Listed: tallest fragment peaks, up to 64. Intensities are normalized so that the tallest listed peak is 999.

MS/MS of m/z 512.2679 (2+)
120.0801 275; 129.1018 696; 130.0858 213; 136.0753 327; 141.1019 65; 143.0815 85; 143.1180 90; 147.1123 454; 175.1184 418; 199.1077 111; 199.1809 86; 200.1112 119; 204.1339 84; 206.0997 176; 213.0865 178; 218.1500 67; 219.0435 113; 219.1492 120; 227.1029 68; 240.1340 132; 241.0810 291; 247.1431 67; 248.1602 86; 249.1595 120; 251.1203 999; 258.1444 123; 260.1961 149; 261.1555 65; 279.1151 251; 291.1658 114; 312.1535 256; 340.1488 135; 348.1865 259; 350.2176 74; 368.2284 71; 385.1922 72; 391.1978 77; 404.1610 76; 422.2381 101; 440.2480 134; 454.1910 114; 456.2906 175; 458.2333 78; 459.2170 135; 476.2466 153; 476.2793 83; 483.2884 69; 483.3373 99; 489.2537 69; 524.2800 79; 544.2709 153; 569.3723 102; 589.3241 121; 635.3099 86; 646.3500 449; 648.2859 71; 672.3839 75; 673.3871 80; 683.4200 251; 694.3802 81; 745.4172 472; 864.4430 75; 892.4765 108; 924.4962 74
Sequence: MFVGLQGSGK
Chance of being right: 99%
Chemical formula: C45H74N12O13S
Bond coverage: 8 of 9
Protein: Signal recognition particle subunit SRP54 (SRP54, P61011)
Taxon: Homo sapiens
Order not shown by the fragments: M1-F2
Matched peaks:
120.0801 275 F immonium; 129.1018 696 y_1-H2O; 130.0858 213 y_1-NH3; 136.0753 327 ?; 141.1019 65 ?; 143.0815 85 ?; 143.1180 90 ?; 147.1123 454 y_1; 175.1184 418 ?; 199.1077 111 ?; 199.1809 86 ?; 200.1112 119 ?; 204.1339 84 y_2; 206.0997 176 ?; 213.0865 178 ?; 218.1500 67 ?; 219.0435 113 ?; 219.1492 120 ?; 227.1029 68 ?; 240.1340 132 ?; 241.0810 291 ?; 247.1431 67 ?; 248.1602 86 ?; 249.1595 120 ?; 251.1203 999 a_2; 258.1444 123 ?; 260.1961 149 ?; 261.1555 65 ?; 279.1151 251 b_2; 291.1658 114 y_3; 312.1535 256 ?; 340.1488 135 ?; 348.1865 259 y_4; 350.2176 74 ?; 368.2284 71 ?; 385.1922 72 ?; 391.1978 77 ?; 404.1610 76 ?; 422.2381 101 ?; 440.2480 134 ?; 454.1910 114 ?; 456.2906 175 ?; 458.2333 78 y_5-H2O; 459.2170 135 y_5-NH3; 476.2466 153 y_5; 476.2793 83 ?; 483.2884 69 ?; 483.3373 99 ?; 489.2537 69 ?; 524.2800 79 ?; 544.2709 153 ?; 569.3723 102 ?; 589.3241 121 y_6; 635.3099 86 ?; 646.3500 449 y_7; 648.2859 71 ?; 672.3839 75 ?; 673.3871 80 ?; 683.4200 251 ?; 694.3802 81 ?; 745.4172 472 y_8; 864.4430 75 ?; 892.4765 108 ?; 924.4962 74 ?

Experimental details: Organism: Homo sapiens. Sample details: clinical group: histologically normal; time: fetal; material: liver; extract: basic reversed-phase peptide fractionation; method: basic reversed-phase fractionation, LTQ Orbitrap Elite; fraction: 22. Fragmentation technique: HCD.